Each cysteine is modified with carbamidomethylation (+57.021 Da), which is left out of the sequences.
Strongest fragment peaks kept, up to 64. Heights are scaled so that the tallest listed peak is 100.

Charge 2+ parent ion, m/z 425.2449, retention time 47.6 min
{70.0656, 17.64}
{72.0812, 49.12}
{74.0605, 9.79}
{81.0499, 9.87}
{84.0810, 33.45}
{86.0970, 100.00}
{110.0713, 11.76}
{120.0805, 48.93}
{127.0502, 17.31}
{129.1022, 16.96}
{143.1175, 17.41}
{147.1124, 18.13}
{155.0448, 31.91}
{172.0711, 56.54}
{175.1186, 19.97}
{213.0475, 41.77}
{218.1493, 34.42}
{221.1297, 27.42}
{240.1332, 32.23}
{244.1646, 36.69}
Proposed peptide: GNIVTFAK [probable]
PTMs: none | Precursor mass error: -0.4 ppm | Explained intensity: 63% | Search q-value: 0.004 | Observed mass: 848.475 Da
Identified fragments: {"imm(V)": 72.0812, "imm(T)": 74.0605, "imm(K-NH3)": 84.0810, "imm(L/I)": 86.0970, "imm(F)": 120.0805, "y1-H2O+": 129.1022, "y1+": 147.1124, "b2-NH3+": 155.0448, "b2+": 172.0711, "y2+": 218.1493}

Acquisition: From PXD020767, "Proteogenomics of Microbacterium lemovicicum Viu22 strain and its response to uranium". This one is from Microbacterium sp. LEw-1055. Proteins were cut into peptides with trypsin. Recorded on Q Exactive HF.